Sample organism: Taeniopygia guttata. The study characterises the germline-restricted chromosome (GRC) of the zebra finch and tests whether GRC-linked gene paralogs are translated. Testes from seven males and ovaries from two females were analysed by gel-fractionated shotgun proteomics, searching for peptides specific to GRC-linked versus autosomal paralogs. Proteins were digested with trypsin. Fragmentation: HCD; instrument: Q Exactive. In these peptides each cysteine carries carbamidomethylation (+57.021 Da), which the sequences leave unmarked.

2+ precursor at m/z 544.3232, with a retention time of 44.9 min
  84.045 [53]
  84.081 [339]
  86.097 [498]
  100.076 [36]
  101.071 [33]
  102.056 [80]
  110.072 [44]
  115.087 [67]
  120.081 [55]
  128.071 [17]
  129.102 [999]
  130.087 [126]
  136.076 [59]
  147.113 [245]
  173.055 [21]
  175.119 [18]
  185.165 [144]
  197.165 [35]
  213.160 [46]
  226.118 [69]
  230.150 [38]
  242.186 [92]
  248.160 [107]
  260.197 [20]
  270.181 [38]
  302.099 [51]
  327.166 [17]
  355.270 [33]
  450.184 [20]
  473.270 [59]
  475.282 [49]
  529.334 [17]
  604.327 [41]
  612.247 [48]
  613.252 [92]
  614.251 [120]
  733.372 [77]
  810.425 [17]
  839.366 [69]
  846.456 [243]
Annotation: imm(E-H2O) 84.045, imm(K-NH3) 84.081, imm(L/I) 86.097, imm(E) 102.056, y1-H2O 129.102, y1-NH3 130.087, y1 147.113, b2 242.186, y2 260.197, b3 355.270, y5 475.282, y6 604.327, y7 733.372, y8 846.456
Top candidate: LKLEEGSALK
Probability correct: 0.99
Other possibilities: -
PTMs: none
Formula: C48H86N12O16
Calculated monoisotopic mass: 1086.6285 Da
Precursor mass error: +3.1 ppm
Intensity explained: 68%
Measured neutral mass: 1086.632 Da
Residues whose order the peaks leave open: L1-K2, G6-A8